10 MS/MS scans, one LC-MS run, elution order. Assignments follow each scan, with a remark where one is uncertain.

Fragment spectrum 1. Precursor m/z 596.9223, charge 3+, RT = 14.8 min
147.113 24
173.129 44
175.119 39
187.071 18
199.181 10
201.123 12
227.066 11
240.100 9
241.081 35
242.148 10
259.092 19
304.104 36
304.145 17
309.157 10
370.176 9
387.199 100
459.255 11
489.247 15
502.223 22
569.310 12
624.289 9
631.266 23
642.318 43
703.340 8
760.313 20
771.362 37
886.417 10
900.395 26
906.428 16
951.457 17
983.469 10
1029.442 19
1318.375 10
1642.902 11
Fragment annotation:
175.12	y1 +R
387.20	y3 +PD
502.22	y4 +D
631.27	y5 +E
760.31	y6 +E
642.32	b5
771.36	b6 +E
900.40	b7 +E
1029.44	b8 +E
370.18	y3-NH3
187.07	int(EG)
241.08	int(EE-H2O)
259.09	int(EE)
Candidate: (+57.02)-RLEGEEEEEEDPDR, 55%; alternatively RLEGE(+57.02)EEEEEDPDR, 5%
Too few site-determining ions to place the modification firmly.
Neutral mass: 1787.745 Da

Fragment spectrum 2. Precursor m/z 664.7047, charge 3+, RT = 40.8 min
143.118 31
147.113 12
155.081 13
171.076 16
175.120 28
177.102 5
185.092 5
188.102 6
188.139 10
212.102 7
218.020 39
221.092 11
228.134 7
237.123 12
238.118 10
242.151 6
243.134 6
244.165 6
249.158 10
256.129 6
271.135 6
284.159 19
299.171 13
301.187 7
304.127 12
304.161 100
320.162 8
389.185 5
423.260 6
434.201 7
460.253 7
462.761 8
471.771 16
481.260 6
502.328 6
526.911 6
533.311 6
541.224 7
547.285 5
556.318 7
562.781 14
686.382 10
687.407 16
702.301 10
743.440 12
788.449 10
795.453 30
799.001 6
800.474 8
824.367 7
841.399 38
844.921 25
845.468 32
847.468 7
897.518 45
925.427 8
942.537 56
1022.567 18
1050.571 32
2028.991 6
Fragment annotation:
175.12	y1 +R
502.33	y4 +LTL
687.41	y6 +GQ
788.45	y7 +T
845.47	y8 +G
942.54	y9 +P
471.77	y9++
847.47	y17++
299.17	b2 +(+57.02)-LQ
556.32	b4 +TR
795.45	b7 +PAA
1050.57	b10 +PSA
462.76	y9-H2O++
481.26	b9-H2O++
143.12	a1
1022.57	a10
238.12	int(APS-H2O)
256.13	int(APS)
Candidate: (+57.02)-LQTRPAAPSAPGTGQLTLR, 65%
Neutral mass: 1991.092 Da

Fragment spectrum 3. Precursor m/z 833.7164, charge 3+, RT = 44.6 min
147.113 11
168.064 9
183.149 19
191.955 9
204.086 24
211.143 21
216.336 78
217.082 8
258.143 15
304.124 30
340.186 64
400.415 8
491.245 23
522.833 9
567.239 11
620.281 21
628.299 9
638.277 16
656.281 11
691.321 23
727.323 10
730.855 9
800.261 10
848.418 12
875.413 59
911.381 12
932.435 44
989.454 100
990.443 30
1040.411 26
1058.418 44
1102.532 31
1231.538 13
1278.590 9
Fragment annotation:
147.11	y1 +K
491.25	y4 +SEQ
620.28	y5 +E
691.32	y6 +A
875.41	y8 +P(+15.99)A
932.44	y9 +G
989.45	y10 +G
1102.53	y11 +L
656.28	b7
727.32	b8 +A
1058.42	b11 +DSE
258.14	y2-NH3
567.24	b6-H2O
638.28	b7-H2O
911.38	b10-H2O
1040.41	b11-H2O
183.15	int(PL-CO)
211.14	int(PL)
217.08	int(SE)
340.19	int(EPL)
Candidate: ETAGPEAADSEPLELGGP(+15.99)AAESEQK, 40%
Neutral mass: 2498.127 Da

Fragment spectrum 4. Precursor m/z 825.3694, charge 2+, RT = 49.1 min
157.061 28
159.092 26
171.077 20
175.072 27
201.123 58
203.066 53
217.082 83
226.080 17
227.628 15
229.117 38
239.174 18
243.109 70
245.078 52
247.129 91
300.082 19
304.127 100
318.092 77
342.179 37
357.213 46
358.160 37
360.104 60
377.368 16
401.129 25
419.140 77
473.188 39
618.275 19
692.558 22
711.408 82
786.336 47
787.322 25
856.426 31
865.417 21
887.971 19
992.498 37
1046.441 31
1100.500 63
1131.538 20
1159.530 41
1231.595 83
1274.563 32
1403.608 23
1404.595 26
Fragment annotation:
247.13	y2 +DL
1231.60	y10
203.07	b2 +SD
318.09	b3 +D
419.14	b4 +T
786.34	b7 +PNR
1159.53	b10 +PYL
1274.56	b11 +D
1403.61	b12 +E
229.12	y2-H2O
358.16	y3-H2O
473.19	y4-H2O
300.08	b3-H2O
401.13	b4-H2O
175.07	a2
1131.54	a10
217.08	int(DT)
245.08	int(DE)
360.10	int(DED)
618.28	int(PYLDE)
Candidate: SDDTPNRPYLDEDL, 99%
Modifications: none; Protein's organism: Bos taurus; Neutral mass: 1648.724 Da; Termini: one end was not made by the enzyme

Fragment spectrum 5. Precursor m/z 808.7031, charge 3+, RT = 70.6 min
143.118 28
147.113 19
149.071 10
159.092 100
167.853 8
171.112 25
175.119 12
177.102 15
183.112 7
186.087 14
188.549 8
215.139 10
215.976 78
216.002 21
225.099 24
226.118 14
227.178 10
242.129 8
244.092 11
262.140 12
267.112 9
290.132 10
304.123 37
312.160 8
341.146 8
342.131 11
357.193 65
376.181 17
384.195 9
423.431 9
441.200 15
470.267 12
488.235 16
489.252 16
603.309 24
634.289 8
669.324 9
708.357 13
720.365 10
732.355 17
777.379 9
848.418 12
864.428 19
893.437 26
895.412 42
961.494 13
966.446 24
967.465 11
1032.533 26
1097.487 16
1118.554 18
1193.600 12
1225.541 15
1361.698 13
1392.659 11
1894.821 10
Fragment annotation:
147.11	y1 +K
262.14	y2 +D
376.18	y3 +N
603.31	y5 +NL
732.36	y6 +E
895.41	y7 +Y
966.45	y8 +A
1097.49	y9 +M
1225.54	y10 +Q
171.11	b2 +AV
357.19	b3 +W
488.24	b4 +M
143.12	a2
244.09	int(EN)
441.20	int(PDVE)
159.09	Imm-W
Candidate: AVWMPDVEN(+0.98)RQMAYENLNDK, 75%; alternatively AVWMPDVENRQ(+0.98)MAYENLNDK, 15%
Protein's organism: Bos taurus; Neutral mass: 2423.087 Da

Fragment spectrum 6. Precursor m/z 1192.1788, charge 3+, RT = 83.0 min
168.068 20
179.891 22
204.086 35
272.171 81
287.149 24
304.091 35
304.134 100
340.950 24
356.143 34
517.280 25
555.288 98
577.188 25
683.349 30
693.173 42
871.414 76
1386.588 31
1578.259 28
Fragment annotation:
272.17	y2 +PR
555.29	y5 +GPE
683.35	y6 +Q
871.41	y8 +GM
1386.59	y13
356.14	int(PEE)
Candidate: AWPEEWGGPGEQAEELAGYEAEDEAGMQGPEPR at M+2, 60%
Neutral mass: 3573.515 Da (M+2 peak)

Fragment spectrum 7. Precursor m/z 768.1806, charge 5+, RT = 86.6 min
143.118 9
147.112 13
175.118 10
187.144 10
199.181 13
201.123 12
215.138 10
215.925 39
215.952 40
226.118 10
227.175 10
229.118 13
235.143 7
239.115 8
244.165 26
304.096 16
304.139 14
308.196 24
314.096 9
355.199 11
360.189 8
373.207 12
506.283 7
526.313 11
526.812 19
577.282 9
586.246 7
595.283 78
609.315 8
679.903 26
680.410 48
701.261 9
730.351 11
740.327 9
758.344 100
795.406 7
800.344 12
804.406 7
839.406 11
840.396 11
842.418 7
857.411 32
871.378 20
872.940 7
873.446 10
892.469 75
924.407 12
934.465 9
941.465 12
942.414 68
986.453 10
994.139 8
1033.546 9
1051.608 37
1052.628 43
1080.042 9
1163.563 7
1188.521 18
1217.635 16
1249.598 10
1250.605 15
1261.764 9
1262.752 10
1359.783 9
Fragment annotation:
175.12	y1 +R
795.41	y6
892.47	y7 +P
804.41	y14++
872.94	y15++ +H
941.47	y16++ +H
239.12	b2 +HT
595.28	b5 +LDQ
758.34	b6 +Y
857.41	b7 +V
986.45	b8 +E
1188.52	b10 +SD
1250.61	b21++
577.28	b5-H2O
740.33	b6-H2O
839.41	b7-H2O
840.40	b7-NH3
586.25	b10-NH3++
730.35	a6
873.45	y15++ isotope
Candidate: HTLDQYVESDYTLLYLHHGLTSDNKPSFSWLR at M+1, 90%
Modifications: none; Protein's organism: Bos taurus; Neutral mass: 3835.867 Da (M+1 peak)

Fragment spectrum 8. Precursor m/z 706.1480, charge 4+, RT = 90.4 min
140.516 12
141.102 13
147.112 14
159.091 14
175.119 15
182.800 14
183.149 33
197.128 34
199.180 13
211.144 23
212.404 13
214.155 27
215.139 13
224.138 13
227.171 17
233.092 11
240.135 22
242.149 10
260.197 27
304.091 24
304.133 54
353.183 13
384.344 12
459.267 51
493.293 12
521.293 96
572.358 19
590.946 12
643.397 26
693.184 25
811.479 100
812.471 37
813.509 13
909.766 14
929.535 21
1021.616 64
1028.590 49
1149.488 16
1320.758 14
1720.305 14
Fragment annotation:
175.12	y1 +R
459.27	y5
572.36	y6 +L
643.40	y7 +A
811.48	y9 +PA
1021.62	y11 +PL
521.29	b5
929.54	b9
1028.59	b10 +V
183.15	int(PL-CO)
197.13	int(VP)
211.14	int(PL)
215.14	int(TL)
240.14	int(PAA)
242.15	int(ALG)
Candidate: RGHAVPPTLVPLMNGSATPLPAALGLGGR at M+1, 90%
Modifications: none; Protein's organism: Bos taurus; Neutral mass: 2820.563 Da (M+1 peak)

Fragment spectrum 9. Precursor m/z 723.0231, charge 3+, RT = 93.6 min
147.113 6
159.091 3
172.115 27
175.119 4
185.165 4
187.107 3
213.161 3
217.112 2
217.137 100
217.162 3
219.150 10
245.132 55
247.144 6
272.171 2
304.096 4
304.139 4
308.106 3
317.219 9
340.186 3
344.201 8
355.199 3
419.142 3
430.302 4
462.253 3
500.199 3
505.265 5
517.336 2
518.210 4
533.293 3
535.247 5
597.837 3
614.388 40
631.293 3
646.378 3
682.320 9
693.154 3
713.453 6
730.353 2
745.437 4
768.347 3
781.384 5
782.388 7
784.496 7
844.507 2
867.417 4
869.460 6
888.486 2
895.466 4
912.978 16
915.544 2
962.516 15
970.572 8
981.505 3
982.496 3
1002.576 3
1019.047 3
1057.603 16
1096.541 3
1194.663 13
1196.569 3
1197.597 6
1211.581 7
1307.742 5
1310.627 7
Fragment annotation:
147.11	y1 +K
462.25	y4 +TVD
533.29	y5 +A
646.38	y6 +L
745.44	y7 +V
844.51	y8 +V
915.54	y9 +A
1002.58	y10 +S
308.11	b2 +FC(+57.02)
159.09	Imm-W
Candidate: FC(+57.02)ALNWEDQSAVVLATVDK at M+1, 90%
Modifications: carbamidomethylation on C2; Protein's organism: Bos taurus; Neutral mass: 2166.047 Da (M+1 peak)

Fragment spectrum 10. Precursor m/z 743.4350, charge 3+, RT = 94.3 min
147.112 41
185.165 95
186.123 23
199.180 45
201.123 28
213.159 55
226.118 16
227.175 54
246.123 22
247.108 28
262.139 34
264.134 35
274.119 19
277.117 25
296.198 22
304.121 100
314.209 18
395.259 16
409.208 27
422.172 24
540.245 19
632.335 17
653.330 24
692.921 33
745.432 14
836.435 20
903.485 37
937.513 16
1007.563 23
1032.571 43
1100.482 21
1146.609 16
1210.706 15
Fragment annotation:
147.11	y1 +K
632.34	y5
903.49	y8 +SAL
1007.56	y18++
213.16	b2 +VL
314.21	b3 +T
1210.71	b11
296.20	b3-H2O
395.26	b4-H2O
185.17	a2
Candidate: VLTVTAIRENLISALEEARK at M+2, 90%
Modifications: none; Protein's organism: Bos taurus; Neutral mass: 2227.283 Da (M+2 peak)

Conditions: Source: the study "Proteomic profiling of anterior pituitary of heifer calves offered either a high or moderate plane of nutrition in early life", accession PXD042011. The sample comes from Bos taurus. The protein sample was treated with trypsin for digestion. Fragment spectra were generated by HCD and measured on Q Exactive HF.